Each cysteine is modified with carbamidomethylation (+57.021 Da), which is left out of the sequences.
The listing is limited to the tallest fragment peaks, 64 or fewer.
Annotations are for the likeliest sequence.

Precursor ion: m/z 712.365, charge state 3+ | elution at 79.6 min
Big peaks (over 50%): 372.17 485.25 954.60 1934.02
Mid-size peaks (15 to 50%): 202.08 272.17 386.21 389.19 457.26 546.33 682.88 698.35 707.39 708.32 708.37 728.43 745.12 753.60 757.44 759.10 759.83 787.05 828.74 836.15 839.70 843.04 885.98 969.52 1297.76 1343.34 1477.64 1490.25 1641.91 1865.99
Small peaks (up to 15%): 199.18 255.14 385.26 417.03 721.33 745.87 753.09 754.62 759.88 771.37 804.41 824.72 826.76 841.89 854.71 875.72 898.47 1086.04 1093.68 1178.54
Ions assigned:
- b2, 202.08
- y3, 386.21
- y15²⁺, 885.98
- y8, 969.52
- y14, 1641.91
- y16, 1934.02
Shortlist:
1. SNYEEVAFLLLYGHLPNR 0.90
Modified residues: none
Calculated mass: 2134.0847 Da
Intensity explained: 14%
Bonds covered: 5 of 17
Measured neutral mass: 2134.073 Da

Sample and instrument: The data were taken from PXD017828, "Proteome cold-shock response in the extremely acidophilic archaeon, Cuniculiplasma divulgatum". The sample comes from Cuniculiplasma divulgatum. Sample details: strain: S5 (JCM 30642T); material: cells; medium: modified DSMZ medium 88. Proteolytic enzyme: trypsin.